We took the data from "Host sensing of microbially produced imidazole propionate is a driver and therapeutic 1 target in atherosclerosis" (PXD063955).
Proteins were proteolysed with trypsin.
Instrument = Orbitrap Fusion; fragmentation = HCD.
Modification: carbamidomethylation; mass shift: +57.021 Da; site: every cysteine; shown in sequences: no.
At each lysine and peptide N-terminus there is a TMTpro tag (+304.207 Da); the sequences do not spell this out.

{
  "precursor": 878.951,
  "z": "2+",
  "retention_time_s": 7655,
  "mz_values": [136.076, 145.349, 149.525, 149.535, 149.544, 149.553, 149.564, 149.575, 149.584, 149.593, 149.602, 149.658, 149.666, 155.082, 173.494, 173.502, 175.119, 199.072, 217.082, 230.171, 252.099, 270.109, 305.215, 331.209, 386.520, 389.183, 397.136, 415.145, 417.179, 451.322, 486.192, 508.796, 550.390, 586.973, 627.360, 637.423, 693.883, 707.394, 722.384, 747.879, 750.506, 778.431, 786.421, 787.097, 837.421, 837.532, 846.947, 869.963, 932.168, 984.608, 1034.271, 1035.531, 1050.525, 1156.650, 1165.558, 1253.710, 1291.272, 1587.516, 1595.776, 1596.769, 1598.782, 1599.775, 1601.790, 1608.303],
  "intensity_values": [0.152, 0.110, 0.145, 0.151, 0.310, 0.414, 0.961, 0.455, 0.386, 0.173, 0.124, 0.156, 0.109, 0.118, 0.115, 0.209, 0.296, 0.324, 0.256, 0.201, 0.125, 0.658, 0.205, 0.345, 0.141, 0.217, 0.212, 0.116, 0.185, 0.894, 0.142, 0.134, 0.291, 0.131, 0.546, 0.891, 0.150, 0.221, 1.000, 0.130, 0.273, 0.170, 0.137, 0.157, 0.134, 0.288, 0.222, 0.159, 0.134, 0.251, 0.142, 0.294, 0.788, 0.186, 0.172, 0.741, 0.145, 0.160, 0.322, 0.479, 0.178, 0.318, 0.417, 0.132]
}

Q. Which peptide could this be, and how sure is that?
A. TSVDAAADYVEGVR [0.90]

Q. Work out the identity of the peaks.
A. 136.076 = imm. Y, 175.119 = y1, 305.215 = cleaved tag, 331.209 = y3, 707.394 = b4, 722.384 = y6, 778.431 = b5, 837.421 = y7, 869.963 = parent-H2O^2, 1035.531 = b8, 1050.525 = y10, 1165.558 = y11